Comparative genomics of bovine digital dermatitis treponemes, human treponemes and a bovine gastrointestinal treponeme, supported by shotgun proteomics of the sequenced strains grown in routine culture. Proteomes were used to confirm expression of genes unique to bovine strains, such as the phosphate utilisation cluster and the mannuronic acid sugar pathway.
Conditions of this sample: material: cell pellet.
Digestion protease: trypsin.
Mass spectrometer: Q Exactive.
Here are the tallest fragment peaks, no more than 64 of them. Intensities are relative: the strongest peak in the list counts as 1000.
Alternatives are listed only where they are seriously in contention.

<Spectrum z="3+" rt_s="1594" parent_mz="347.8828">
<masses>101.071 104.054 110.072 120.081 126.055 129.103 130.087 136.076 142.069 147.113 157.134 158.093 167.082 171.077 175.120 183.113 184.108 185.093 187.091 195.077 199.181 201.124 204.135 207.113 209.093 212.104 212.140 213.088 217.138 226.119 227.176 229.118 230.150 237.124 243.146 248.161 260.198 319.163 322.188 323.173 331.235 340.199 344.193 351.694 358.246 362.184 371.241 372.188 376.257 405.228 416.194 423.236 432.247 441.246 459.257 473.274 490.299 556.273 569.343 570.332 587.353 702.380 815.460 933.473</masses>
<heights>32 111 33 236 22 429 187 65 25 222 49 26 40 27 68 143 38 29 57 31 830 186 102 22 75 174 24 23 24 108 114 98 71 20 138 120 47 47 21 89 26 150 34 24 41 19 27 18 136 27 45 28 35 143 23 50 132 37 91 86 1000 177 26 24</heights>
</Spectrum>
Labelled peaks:
mz,ion
129.103,y1-H2O
130.087,y1-NH3
147.113,y1
184.108,int PN-CO
185.093,int DP-CO
199.181,a2
201.124,int ID-CO
212.104,int PN
213.088,int DP
227.176,b2
229.118,int ID
230.150,y2-H2O
243.146,int NK
248.161,y2
340.199,int PNK
344.193,int NKT
351.694,y6++
358.246,y3-H2O
376.257,y3
441.246,int PNKT
473.274,y4-NH3
490.299,y4
569.343,y5-H2O
570.332,y5-NH3
587.353,y5
702.380,y6
815.460,y7
Candidate peptides: {"LIIDPNKTK": "99%"}
Modified residues: none
Chemical formula: C47H84N12O14
Share of listed intensity explained: 72%
Bond coverage: 7 of 8
Protein match: Flagellar Assembly Protein A N-terminal region domain-containing protein (HMPREF9195_01537, A0AA87NLS8)
Position in protein: 84-92